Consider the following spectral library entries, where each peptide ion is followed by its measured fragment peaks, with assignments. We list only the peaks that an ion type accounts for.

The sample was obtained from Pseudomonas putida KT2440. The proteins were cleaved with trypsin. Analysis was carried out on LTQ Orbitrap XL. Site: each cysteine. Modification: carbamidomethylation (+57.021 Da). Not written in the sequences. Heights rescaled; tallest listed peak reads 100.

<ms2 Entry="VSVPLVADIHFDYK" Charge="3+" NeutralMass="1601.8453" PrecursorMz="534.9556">
<mass_to_charge>120.0809 129.1016 147.1123 159.1125 169.0970 183.1486 187.1071 211.1434 268.1646 310.1761 310.2128 439.8995 554.2770 572.2773 659.3444 709.3199 822.4119 937.4503 1008.4850 1107.5479</mass_to_charge>
<abundance>54 23 5 22 15 89 33 100 25 53 17 4 9 4 19 9 8 4 48 40</abundance>
<label>"imm(F)" "y1-18" "y1" "a2" "b2-18" "int PL-28" "b2" "int PL" "b3-18" "y2" "int VPL" "y11^3+" "y9^2+" "y4" "y11^2+" "y5" "y6" "y7" "y8" "y9"</label>
</ms2>
How sure: 0.99

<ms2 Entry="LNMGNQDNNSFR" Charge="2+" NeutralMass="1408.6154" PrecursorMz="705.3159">
<mass_to_charge>104.0529 175.1186 211.1065 228.1341 637.3078 752.3282 880.3865 1051.4515 1182.4908</mass_to_charge>
<abundance>5 43 5 100 14 37 27 83 42</abundance>
<label>"imm(M)" "y1" "b2-17" "b2" "y5" "y6" "y7" "y9" "y10"</label>
</ms2>
How sure: 0.99